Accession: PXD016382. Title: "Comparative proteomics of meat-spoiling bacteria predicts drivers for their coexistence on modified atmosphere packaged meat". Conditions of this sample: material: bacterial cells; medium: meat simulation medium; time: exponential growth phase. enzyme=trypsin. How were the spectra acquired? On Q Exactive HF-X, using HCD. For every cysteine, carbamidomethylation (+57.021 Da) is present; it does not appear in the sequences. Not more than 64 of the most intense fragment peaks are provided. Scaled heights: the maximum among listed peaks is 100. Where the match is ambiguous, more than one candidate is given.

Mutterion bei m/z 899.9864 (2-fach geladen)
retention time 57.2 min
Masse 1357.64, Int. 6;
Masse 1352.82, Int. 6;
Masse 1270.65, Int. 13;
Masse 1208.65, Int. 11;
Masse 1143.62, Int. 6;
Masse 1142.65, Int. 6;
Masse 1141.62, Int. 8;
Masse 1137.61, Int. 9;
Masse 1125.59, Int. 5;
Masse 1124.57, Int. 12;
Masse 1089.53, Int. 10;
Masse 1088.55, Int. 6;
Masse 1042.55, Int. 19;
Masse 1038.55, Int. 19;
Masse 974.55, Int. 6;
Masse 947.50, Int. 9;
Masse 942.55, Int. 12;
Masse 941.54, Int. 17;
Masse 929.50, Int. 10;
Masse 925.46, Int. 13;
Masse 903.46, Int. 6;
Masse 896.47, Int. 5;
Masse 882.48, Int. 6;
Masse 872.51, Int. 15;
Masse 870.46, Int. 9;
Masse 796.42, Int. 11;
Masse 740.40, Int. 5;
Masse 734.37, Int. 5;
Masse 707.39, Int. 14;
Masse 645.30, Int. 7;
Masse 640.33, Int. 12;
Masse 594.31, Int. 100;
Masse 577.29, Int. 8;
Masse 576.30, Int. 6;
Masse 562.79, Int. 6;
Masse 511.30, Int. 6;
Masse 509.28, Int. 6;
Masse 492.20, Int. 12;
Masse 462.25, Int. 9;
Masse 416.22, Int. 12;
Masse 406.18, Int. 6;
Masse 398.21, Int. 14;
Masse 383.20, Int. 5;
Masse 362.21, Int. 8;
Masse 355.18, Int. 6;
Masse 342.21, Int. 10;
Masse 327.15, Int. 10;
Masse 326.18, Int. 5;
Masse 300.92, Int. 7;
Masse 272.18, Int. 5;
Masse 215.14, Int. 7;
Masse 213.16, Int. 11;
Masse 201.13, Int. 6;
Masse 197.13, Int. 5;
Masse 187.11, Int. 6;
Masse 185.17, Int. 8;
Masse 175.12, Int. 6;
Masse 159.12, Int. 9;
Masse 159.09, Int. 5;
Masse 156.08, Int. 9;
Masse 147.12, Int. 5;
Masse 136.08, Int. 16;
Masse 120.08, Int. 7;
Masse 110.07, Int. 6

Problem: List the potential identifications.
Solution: LTNSIEVTAYIPGIGHN
Certainty: confident, 99%
Not ruled out: none in contention

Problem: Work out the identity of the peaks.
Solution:
imm H	110.07
imm Y	136.08
b2-H2O	197.13
int(SI)	201.13
b2	215.14
y3	327.15
int(IEV)	342.21
b4-H2O	398.21
b4	416.22
int(PGIGH)	462.25
b5-H2O	511.30
y11-NH3²⁺	562.79
y6-NH3	577.29
y6	594.31
y7	707.39
b7-NH3	740.40
y8	870.46
y10	1042.55
y11	1141.62
y12	1270.65